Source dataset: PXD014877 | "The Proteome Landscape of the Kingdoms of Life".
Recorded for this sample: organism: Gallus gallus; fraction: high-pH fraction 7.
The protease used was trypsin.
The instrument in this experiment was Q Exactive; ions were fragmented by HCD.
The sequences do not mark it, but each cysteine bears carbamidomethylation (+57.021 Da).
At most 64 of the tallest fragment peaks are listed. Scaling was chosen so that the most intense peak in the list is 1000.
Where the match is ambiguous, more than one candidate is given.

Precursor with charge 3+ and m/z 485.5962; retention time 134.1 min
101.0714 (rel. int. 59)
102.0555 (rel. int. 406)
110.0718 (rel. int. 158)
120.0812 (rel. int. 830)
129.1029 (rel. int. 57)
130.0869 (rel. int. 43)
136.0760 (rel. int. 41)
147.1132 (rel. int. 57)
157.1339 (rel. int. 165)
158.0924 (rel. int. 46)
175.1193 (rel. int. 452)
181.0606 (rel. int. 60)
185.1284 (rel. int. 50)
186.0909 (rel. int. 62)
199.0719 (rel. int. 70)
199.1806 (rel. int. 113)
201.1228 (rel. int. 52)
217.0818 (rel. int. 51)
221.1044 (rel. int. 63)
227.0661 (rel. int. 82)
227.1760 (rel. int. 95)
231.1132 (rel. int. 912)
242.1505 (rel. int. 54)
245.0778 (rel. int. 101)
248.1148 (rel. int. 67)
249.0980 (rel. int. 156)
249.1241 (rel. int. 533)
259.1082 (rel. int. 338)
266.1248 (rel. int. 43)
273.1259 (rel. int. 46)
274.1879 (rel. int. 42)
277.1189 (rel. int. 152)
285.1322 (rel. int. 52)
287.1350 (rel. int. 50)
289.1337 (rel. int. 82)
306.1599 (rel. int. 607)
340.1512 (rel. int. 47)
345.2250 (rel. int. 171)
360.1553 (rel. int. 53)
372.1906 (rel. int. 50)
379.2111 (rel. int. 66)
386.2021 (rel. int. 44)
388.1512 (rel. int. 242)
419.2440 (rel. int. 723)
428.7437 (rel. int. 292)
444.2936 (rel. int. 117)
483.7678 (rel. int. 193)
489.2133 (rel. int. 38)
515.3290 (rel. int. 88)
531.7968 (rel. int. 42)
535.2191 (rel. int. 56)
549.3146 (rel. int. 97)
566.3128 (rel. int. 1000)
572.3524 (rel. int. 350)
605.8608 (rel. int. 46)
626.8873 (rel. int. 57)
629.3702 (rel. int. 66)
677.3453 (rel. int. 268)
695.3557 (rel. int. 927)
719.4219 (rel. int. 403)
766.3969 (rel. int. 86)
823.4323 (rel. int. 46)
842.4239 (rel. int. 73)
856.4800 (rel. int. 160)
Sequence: EDLLQHFGAVAVR
Certainty: high
Also possible: n/a
Elemental formula: C65H103N19O19; Monoisotopic mass: 1453.7678 Da; Precursor mass error: -0.7 ppm; Cleavages seen: 10 of 12; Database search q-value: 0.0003; Source protein: RNA-binding region-containing protein 3 (RNPC3, A0A8V0ZU58)
Peak labels: 120.0812 is immonium F; 175.1193 is y1; 102.0555 is a1; 719.4219 is y7; 572.3524 is y6; 428.7437 is y8++; 345.2250 is y3; 856.4800 is y8; 110.0718 is immonium H; 444.2936 is y4; 245.0778 is b2; 549.3146 is y10++; 515.3290 is y5; 227.0661 is b2-H2O; 379.2111 is LQH internal; 101.0714 is immonium Q; 242.1505 is AVA internal; 217.0818 is a2; 340.1512 is b3-H2O; 605.8608 is y11++; 158.0924 is y1-NH3; 274.1879 is y2